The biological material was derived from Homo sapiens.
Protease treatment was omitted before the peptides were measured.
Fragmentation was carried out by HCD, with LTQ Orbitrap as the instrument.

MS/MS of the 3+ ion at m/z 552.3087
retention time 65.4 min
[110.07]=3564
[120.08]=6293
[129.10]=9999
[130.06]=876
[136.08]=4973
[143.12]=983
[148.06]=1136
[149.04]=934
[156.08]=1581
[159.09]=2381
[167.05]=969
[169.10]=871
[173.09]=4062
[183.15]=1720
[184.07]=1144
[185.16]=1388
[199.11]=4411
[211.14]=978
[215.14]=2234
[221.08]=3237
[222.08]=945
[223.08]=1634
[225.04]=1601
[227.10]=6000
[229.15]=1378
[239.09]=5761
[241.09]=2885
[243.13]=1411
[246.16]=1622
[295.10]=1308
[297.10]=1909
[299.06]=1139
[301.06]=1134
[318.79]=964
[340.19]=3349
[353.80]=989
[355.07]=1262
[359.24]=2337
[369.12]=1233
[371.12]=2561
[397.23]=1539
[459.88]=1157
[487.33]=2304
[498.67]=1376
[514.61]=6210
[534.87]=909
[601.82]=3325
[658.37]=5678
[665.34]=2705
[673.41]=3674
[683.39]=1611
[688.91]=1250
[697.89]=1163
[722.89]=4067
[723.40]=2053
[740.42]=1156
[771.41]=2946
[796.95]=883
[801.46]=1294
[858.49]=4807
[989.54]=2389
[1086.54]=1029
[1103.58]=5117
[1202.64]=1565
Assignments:
ion	m/z
y(13)+++	514.61
y(11)++	658.37
y(9)	1103.58
y(7)	858.49
y(12)++	722.89
y(5)	673.41
b(3)	340.19
y(10)++	601.82
y(13)++	771.41
y(8)	989.54
W immonium	159.09
y(3)	359.24
y(4)	487.33
a(2)	183.15
y(2)	246.16
y(10)	1202.64
y(6)	801.46
y(9)-NH3	1086.54
b(2)	211.14
Proposed sequence: IPELVNMGQWKIRA, probability 99%
Modified residues: none
Chemical formula: C75H123N21O19S
Precursor mass error: +1.1 ppm
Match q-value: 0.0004
Species: Homo sapiens
Observed mass: 1653.904 Da